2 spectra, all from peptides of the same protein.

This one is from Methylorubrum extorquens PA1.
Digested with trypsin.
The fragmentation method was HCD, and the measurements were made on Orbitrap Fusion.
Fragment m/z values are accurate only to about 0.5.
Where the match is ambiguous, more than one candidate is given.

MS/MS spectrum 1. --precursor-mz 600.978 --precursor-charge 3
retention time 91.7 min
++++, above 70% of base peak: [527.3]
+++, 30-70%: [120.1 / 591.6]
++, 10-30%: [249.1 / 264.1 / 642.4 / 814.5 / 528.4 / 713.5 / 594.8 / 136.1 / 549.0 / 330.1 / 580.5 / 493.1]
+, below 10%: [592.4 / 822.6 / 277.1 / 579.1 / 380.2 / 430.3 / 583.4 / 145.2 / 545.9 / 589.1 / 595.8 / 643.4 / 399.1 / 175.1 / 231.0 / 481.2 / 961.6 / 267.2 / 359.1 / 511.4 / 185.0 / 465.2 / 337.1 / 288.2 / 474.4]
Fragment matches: 175.1 [y1] | 359.1 [y3] | 430.3 [y4] | 527.3 [y5] | 264.1 [y5++] | 642.4 [y6] | 713.5 [y7] | 814.5 [y8] | 961.6 [y9] | 481.2 [y9++] | 277.1 [b2] | 580.5 [b10++] | 545.9 [y10-H2O++] | 249.1 [a2] | 465.2 [a4] | 120.1 [imm. F] | 136.1 [imm. Y] | 528.4 [y5 isotope] | 643.4 [y6 isotope]
Call: IYTDLSFFTADPAIAR
ID confidence: 99%

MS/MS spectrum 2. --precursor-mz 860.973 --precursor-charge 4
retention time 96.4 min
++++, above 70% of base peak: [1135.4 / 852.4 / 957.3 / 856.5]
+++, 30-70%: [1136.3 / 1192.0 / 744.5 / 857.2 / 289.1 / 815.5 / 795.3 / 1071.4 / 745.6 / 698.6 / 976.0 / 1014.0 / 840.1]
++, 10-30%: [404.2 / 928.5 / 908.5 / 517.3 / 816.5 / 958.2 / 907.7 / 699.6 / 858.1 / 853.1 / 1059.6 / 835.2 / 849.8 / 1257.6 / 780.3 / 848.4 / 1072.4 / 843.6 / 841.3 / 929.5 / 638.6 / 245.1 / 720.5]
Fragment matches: 289.1 [y2] | 404.2 [y3] | 517.3 [y4] | 744.5 [y6] | 815.5 [y7] | 928.5 [y8] | 1059.6 [y9] | 698.6 [b6] | 908.5 [b8] | 843.6 [b15++] | 907.7 [b16++] | 957.3 [b17++] | 638.6 [b17+++] | 1071.4 [b19++] | 1135.4 [b20++] | 1192.0 [b21++] | 1257.6 [b22++] | 856.5 [prec-H2O++++] | 816.5 [y7 isotope] | 929.5 [y8 isotope]
Call: RVESLLPITNPTVHQQVLDQIMLANLLDNR
ID confidence: 99%

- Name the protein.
  Polyphosphate kinase (ppk, A0A1S1P539).

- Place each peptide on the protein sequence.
  IYTDLSFFTADPAIAR (543-558), RVESLLPITNPTVHQQVLDQIMLANLLDNR (702-731).

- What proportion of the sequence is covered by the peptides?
  46 of 788 residues (6%).